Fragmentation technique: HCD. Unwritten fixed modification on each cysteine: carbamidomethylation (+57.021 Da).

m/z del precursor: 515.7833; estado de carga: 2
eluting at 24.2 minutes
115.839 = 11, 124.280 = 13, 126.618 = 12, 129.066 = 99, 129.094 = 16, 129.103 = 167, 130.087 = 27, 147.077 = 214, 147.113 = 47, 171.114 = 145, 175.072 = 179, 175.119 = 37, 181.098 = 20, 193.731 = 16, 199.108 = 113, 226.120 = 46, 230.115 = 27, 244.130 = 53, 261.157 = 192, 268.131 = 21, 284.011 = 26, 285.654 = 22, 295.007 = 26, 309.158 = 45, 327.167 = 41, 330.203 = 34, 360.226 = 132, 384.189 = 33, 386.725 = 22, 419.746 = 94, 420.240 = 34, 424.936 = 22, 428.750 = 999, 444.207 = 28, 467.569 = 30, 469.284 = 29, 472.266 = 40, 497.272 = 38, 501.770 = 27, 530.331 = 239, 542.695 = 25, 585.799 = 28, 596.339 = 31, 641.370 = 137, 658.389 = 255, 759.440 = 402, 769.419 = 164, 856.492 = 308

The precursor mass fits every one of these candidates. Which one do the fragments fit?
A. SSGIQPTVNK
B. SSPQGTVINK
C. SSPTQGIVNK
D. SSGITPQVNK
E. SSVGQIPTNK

SSPTQGIVNK, option C. Number of matched b and y ions: 7 for A, 7 for B, 10 for C, 7 for D and 6 for E.

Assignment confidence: 0.99
Assignments: y1-18 129.103; y1-17 130.087; a2 147.077; y1 147.113; GI internal 171.114; b2 175.072; PT-18 internal 181.098; PT internal 199.108; TQ internal 230.115; a3 244.130; y2 261.157; PTQ-18 internal 309.158; PTQ internal 327.167; y3 360.226; PTQG internal 384.189; y8-18^2 419.746; y8-17^2 420.240; y8^2 428.750; y9^2 472.266; PTQGI internal 497.272; y5 530.331; PTQGIV internal 596.339; y6-17 641.370; y6 658.389; y7 759.440; y8 856.492